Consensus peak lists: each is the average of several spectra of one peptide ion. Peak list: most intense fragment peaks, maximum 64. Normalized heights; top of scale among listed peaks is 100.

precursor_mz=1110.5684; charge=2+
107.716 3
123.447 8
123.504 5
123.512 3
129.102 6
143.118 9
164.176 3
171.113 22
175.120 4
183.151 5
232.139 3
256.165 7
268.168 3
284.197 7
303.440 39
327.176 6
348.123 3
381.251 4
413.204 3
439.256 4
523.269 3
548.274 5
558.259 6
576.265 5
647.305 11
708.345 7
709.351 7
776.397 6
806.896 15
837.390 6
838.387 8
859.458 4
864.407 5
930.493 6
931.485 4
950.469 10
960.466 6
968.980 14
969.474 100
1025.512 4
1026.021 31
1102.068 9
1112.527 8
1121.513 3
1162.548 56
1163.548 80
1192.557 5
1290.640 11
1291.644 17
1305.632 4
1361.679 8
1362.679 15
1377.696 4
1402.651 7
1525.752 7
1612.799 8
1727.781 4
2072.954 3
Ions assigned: 175.120 [y1] | 232.139 [y2] | 523.269 [y4] | 708.345 [y6] | 837.390 [y7] | 950.469 [y8] | 1162.548 [y10] | 1290.640 [y11] | 1361.679 [y12] | 968.980 [y17²⁺] | 1025.512 [y18²⁺] | 171.113 [b2] | 284.197 [b3] | 381.251 [b4] | 859.458 [b8] | 930.493 [b9] | 960.466 [y17-NH3²⁺] | 143.118 [a2] | 1102.068 [parent-NH3²⁺] | 413.204 [internal PLDS] | 439.256 [internal LPLD] | 576.265 [internal PLDSY] | 647.305 [internal PLDSYA] | 931.485 [b9+i] | 1163.548 [y10+i] | 1291.644 [y11+i]
Matches: {"AVLPLDSYAKPDIEANYQGR": "very strong, 99%"}
Elemental formula: C99H154N26O32; Share of listed intensity explained: 48%

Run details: Sample origin: Escherichia coli. Acquired with HCD fragmentation.